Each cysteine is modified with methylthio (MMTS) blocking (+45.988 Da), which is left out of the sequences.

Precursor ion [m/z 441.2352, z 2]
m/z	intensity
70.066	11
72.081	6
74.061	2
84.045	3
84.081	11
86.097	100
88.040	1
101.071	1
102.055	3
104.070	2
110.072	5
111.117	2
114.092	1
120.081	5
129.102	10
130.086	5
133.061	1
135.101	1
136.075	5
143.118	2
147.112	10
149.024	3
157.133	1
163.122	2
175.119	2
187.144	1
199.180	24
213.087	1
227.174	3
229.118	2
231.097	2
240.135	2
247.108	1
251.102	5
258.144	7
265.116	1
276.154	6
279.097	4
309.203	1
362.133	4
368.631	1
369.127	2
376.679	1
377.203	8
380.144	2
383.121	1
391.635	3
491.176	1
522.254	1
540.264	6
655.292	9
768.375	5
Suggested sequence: LLDYTEK
Estimated probability: 0.99
Other candidates: -
Formula: C40H64N8O14
Monoisotopic mass: 880.4542 Da
Error: +1.9 ppm
Bonds covered: 6 of 6
Peak labels:
86.097,Imm-L/I
199.180,a2
84.081,Imm-K-NH3
147.112,y1
129.102,y1-H2O
655.292,y5
377.203,y3
258.144,y2-H2O
276.154,y2
540.264,y4
136.075,Imm-Y
251.102,DY-CO internal
130.086,y1-NH3
768.375,y6
362.133,DYT-H2O internal
279.097,DY internal
84.045,Imm-E-H2O
227.174,b2
102.055,Imm-E
380.144,DYT internal
74.061,Imm-T
229.118,LD internal
231.097,TE internal
247.108,YT-H2O internal
88.040,Imm-D
522.254,y4-H2O
213.087,TE-H2O internal
265.116,YT internal

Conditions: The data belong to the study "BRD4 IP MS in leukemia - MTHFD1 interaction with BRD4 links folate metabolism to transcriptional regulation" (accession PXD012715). The sample comes from Homo sapiens. Recorded for this sample: material: nuclear extract of leukemia cells; extract: BRD4 immunopurification, on-bead digest. The proteins underwent trypsin digestion. Spectra were recorded on Q Exactive using HCD fragmentation.